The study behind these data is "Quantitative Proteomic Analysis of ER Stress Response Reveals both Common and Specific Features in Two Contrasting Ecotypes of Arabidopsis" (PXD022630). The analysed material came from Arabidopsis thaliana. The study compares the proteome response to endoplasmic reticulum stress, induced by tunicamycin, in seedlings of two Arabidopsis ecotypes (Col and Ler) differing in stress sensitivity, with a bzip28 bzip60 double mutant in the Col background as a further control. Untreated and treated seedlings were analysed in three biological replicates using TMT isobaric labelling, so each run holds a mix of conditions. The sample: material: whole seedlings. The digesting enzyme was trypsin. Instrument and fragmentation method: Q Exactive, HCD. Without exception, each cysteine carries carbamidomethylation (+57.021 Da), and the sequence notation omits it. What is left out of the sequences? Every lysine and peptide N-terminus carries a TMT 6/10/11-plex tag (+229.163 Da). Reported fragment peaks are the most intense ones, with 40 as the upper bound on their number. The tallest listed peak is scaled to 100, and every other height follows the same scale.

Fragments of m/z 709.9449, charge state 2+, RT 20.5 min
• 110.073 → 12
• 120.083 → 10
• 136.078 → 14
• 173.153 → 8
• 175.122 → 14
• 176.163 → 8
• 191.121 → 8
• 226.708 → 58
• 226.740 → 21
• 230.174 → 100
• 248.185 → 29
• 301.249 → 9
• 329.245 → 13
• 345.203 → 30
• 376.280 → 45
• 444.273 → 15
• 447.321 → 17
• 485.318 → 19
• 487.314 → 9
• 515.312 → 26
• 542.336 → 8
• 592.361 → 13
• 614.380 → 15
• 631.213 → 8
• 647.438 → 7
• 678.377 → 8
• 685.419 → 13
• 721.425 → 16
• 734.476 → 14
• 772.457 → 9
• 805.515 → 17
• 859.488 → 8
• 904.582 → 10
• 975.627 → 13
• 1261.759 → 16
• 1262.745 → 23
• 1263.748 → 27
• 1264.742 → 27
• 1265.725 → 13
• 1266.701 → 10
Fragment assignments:
230.174 tag ion
376.280 y1
345.203 b1
515.312 b3
447.321 y2
805.515 y6
444.273 b2
614.380 b4
734.476 y5
975.627 y8
685.419 b5
904.582 y7
487.314 a3
772.457 b6
859.488 b7
647.438 y4
Candidates, best first:
1. DVAVASSIAK - 0.99
Monoisotopic mass: 1417.8546 Da; Share of listed intensity explained: 47%; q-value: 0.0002; Order not shown by the fragments: none